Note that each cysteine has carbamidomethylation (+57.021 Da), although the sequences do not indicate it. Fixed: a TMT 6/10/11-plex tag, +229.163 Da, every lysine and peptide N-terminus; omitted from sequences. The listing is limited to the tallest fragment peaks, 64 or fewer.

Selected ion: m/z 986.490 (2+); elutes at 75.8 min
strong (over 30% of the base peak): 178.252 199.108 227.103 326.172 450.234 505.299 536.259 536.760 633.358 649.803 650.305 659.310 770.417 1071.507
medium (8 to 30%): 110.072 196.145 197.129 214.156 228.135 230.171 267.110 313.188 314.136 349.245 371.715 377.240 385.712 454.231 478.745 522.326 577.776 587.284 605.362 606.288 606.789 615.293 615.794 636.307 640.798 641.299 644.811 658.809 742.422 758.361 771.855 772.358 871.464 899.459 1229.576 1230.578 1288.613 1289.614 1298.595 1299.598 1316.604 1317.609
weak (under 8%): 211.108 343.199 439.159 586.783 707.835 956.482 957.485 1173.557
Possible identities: {"FQQHEGDTGSPEVQIA": "confident, 99%"}
Protein match: Small ribosomal subunit protein uS15 (rpsO, Q24UJ1)
Protein positions: 14-29
Taxon: Desulfitobacterium hafniense
Observed mass: 1970.965 Da
Order taken from the database: P11-E12, V13-A16
Marked peaks: 110.072 immonium H, 199.108 internal PE-CO, 227.103 internal PE, 228.135 internal VQ, 230.171 tag ion, 267.110 internal HE, 313.188 y3-H2O, 314.136 internal SPE, 326.172 internal PEV, 349.245 a1, 377.240 b1, 439.159 internal HEGD, 454.231 internal PEVQ, 505.299 b2, 577.776 b8-H2O++, 586.783 b8++, 605.362 a3, 606.288 b9-H2O++, 606.789 b9-H2O++ iso1, 615.293 b9++, 615.794 b9++ iso1, 633.358 b3, 649.803 b10-H2O++, 658.809 b10++, 742.422 a4, 770.417 b4, 771.855 b12++, 871.464 a5, 899.459 b5, 956.482 b6, 957.485 b6 iso1, 1071.507 b7, 1229.576 b9, 1230.578 b9 iso1, 1288.613 a10, 1298.595 b10-H2O, 1316.604 b10

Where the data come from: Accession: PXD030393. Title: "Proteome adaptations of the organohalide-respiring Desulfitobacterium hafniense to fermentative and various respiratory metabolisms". The sample was obtained from Desulfitobacterium hafniense DCB-2. Experimental condition: strain: DCB-2; material: cells; extract: OFF-Gel peptide fraction; fraction: 01. Enzymatic digestion was performed using trypsin. Spectra were recorded on Orbitrap Fusion Lumos using HCD fragmentation.